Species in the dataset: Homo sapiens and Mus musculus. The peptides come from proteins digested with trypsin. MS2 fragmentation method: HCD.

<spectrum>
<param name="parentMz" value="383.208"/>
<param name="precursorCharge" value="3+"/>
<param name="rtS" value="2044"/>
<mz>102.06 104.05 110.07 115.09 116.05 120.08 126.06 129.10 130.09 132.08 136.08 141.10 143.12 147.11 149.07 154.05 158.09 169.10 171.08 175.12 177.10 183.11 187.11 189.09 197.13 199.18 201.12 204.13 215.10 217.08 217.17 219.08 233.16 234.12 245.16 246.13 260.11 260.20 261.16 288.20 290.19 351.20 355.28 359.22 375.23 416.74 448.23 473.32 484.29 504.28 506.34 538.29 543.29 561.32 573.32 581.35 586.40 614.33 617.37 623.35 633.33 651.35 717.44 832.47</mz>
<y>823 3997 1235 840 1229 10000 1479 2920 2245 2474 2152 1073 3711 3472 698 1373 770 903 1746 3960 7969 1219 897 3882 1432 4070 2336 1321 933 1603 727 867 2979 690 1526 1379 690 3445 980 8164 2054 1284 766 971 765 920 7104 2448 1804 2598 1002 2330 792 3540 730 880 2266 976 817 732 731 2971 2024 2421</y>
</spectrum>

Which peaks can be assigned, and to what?
mz,ion
288.20,y2
104.05,M immonium
175.12,y1
189.09,a2
473.32,y3
832.47,y6
586.40,y4
717.44,y5
217.08,b2
359.22,y5++
416.74,y6++
102.06,E immonium
158.09,y1-NH3

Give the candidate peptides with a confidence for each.
SEVDMLK[Carbamidomethyl]IR
Estimated probability: 90%

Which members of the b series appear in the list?
b2.

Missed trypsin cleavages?
No, none.

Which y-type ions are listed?
y1, y2, y3, y4, y5 and y6.